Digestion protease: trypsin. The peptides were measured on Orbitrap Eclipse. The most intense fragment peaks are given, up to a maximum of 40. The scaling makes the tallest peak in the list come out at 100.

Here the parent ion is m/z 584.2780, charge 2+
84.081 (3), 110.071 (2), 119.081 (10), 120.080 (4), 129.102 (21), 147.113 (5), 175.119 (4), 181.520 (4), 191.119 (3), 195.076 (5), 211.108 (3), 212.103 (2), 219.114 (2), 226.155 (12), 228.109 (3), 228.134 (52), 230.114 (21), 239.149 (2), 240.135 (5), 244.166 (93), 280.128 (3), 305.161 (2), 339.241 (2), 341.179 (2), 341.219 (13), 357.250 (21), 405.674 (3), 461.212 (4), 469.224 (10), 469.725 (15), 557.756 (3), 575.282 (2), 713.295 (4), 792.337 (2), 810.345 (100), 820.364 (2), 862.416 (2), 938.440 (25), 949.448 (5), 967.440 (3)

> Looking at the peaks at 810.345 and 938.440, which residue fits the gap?
The distance between the peaks is 128.095, which fits the residue mass of lysine (K), 128.095.

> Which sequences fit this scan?
TQKPEDYMR - 99%

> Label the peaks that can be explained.
810.345  y6
228.134  b4^2+
938.440  y7
230.114  b2
469.725  y7^2+
226.155  int. KP
469.224  y3
713.295  y5
461.212  y7-NH3^2+
175.119  y1
84.081  imm. K-NH3
405.674  y6^2+
212.103  b2-H2O
792.337  y6-H2O
341.179  b3-NH3

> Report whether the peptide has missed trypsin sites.
None were missed.